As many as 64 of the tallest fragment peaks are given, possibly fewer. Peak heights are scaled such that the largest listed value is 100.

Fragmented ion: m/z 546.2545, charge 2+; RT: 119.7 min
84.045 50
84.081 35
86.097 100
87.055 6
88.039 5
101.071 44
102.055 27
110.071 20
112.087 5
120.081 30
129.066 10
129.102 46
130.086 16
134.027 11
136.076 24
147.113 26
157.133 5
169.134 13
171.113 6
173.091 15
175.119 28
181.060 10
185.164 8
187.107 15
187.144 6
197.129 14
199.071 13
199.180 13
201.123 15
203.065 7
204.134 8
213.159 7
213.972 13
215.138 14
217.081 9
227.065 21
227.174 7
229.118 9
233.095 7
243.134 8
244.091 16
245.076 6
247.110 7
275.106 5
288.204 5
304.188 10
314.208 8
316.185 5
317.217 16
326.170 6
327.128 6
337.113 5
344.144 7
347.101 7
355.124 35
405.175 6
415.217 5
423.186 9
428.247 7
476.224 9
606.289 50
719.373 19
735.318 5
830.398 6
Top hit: EDQIC(+58.01)QGLK [very high]
Error: -1.9 ppm
Explained intensity: 53%
Bond coverage: 5 of 8
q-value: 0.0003
Measured neutral mass: 1090.494 Da
Termini: one end was not made by the enzyme
Order not fixed by the main ion series: E1-D2, C5-Q6, G7-L8
Peak annotations: 147.113 y1 | 317.217 y3 | 606.289 y5 | 719.373 y6 | 245.076 b2 | 129.102 y1-18 | 130.086 y1-17 | 428.247 y4-17 | 830.398 y7-17 | 227.065 b2-18 | 355.124 b3-18 | 102.055 a1 | 217.081 a2 | 347.101 int. C(+58.01)QG | 84.045 Imm-E-18 | 84.081 Imm-K-17 | 86.097 Imm-L/I | 88.039 Imm-D | 101.071 Imm-Q

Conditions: Organisms in this study: Callithrix jacchus and Mus musculus. Sample conditions: health: normal; time: adult; extract: postsynaptic density fraction. Digestion protease: trypsin. Fragmentation: HCD; instrument: Q Exactive HF-X.